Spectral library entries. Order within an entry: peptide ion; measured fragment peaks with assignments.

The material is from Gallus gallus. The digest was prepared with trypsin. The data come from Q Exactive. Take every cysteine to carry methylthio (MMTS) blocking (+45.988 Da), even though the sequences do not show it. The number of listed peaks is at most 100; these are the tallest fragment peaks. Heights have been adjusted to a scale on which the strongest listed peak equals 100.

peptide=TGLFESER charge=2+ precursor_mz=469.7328
851.376; 8% | 837.404; 22% y7 | 794.352; 9% | 780.388; 20% y6
772.447; 2% | 737.329; 5% | 724.410; 17% | 721.357; 2%
707.439; 2% | 678.393; 6% | 667.305; 100% y5 | 650.277; 4% y5-17
611.326; 12% | 588.330; 7% | 565.310; 16% | 540.290; 6%
532.267; 6% | 520.237; 44% y4 | 502.222; 7% y4-18 | 473.306; 5%
459.773; 3% | 427.204; 4% | 418.242; 11% | 391.190; 28% y3
379.074; 4% | 374.171; 5% y3-17 | 356.157; 2% | 347.204; 4%
343.161; 3% | 334.156; 2% y5^2 | 322.104; 2% | 320.160; 3%
304.161; 3% y2 | 287.139; 3% y2-17 | 277.118; 5% internal FE | 272.160; 12% b3
269.116; 4% | 267.123; 2% | 260.193; 6% | 254.141; 5%
249.123; 5% internal FE-28 | 246.178; 8% | 244.166; 5% a3 | 233.165; 11%
231.097; 5% | 223.125; 2% | 221.128; 6% | 219.131; 2%
217.084; 4% internal ES | 213.144; 11% | 211.144; 6% | 207.086; 5%
202.083; 5% | 199.151; 6% | 195.076; 2% | 191.097; 3%
189.086; 1% internal ES-28 | 187.134; 4% | 185.156; 18% | 183.137; 6%
179.031; 3% | 175.119; 38% y1 | 173.098; 4% | 171.098; 5%
169.118; 2% | 167.081; 2% | 159.077; 31% b2 | 147.113; 19%
145.063; 27% | 143.107; 11% | 136.076; 12% | 131.077; 16%
129.098; 18% | 127.069; 2% | 122.007; 4% | 120.081; 52% imm F
117.066; 20% | 113.069; 3% | 110.072; 9% | 104.053; 3%
102.052; 7% | 101.076; 4%
Probability correct: 0.99

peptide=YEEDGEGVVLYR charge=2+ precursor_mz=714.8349
1265.594; 11% y11 | 1247.587; 6% y11-18 | 1230.607; 9% | 1181.591; 5%
1136.559; 52% y10 | 1126.503; 29% | 1118.549; 10% y10-18 | 1082.513; 6%
1043.483; 9% | 1007.517; 33% y9 | 988.512; 6% | 953.466; 4%
942.444; 5% | 900.411; 5% | 892.491; 40% y8 | 835.468; 8% y7
706.426; 42% y6 | 698.356; 6% | 664.336; 8% | 649.409; 6% y5
550.336; 20% y4 | 486.365; 9% | 455.288; 20% | 451.267; 16% y3
427.290; 8% | 422.159; 3% b3 | 413.134; 3% | 405.215; 3%
379.208; 5% | 377.185; 3% | 373.278; 11% | 356.189; 7%
342.202; 40% | 338.181; 11% y2 | 321.158; 5% y2-17 | 302.096; 4% internal EDG
293.113; 34% b2 | 284.092; 3% | 272.161; 7% | 265.118; 63% a2
260.196; 15% | 256.167; 2% internal GVV | 251.147; 14% | 249.089; 8%
244.104; 6% | 234.124; 3% | 231.096; 3% | 229.120; 22%
227.133; 12% | 223.157; 4% | 221.078; 6% | 218.131; 2%
216.098; 3% | 201.114; 15% | 197.126; 5% | 187.082; 6%
185.147; 3% | 181.082; 3% | 175.119; 22% y1 | 173.116; 9%
171.106; 7% | 169.126; 6% | 166.061; 7% | 159.088; 4%
155.087; 2% | 147.103; 16% | 145.098; 1% | 143.099; 3%
136.076; 100% imm Y | 129.101; 52% | 120.081; 4% | 110.072; 10%
104.053; 2% | 102.055; 13% imm E
Probability correct: 0.99